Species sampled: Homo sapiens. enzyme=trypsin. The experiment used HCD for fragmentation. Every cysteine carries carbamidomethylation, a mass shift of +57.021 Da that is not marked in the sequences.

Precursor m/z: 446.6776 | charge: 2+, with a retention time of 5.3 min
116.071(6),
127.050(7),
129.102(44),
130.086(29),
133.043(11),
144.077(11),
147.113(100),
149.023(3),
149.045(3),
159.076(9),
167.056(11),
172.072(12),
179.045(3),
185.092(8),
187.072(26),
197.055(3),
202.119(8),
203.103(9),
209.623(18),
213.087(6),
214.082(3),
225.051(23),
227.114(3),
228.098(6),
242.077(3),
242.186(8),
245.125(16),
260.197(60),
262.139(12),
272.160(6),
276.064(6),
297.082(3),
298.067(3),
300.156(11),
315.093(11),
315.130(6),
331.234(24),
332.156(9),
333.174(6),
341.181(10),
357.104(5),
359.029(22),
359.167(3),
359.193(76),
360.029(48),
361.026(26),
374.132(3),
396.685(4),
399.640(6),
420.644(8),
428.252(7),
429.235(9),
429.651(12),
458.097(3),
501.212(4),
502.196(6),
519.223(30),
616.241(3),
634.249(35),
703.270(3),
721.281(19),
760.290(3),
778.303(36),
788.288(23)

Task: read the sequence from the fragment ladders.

For precursor m/z 446.6776 and charge 2+: neutral mass 891.341 Da.

From a start of water plus a proton (19.018), the y ions read from the C-terminal end:
y1 147.113: +128.095 = K
y2 262.139: +115.026 = D
y3 359.193: +97.054 = P
y4 519.223: +160.030 = C(+57.02)
y5 634.249: +115.026 = D
y6 721.281: +87.032 = S
y7 778.303: +57.022 = G
Beyond the last y ion, up to the whole peptide (MH+): 114.04 = N

The b ions, taken from the N-terminus, build up from a proton (1.007):
b2 172.072: +171.065 = a gap, perhaps G + N
b4 374.132: +202.060 = a gap, perhaps A + M, or D + S

The match is the peptide NGSDCPDK. Its calculated mass is 891.339 Da.

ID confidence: 99%
Fragment matches: y(1) +K (147.113), y(2) +D (262.139), y(3) +P (359.193), y(4) +C (519.223), y(5) +D (634.249), y(6) +S (721.281), y(7) +G (778.303), b(2) +NG (172.072), b(4) +SD (374.132), y(1)-H2O (129.102), y(1)-NH3 (130.086), y(3)-H2O (341.181), y(4)-H2O (501.212), y(4)-NH3 (502.196), y(5)-H2O (616.241), y(6)-H2O (703.270), y(7)-H2O (760.290), b(3)-NH3 (242.077), b(4)-NH3 (357.104), a(2) (144.077), PD-CO internal (185.092), PD internal (213.087), DC internal (276.064), imm. C(cam) (133.043)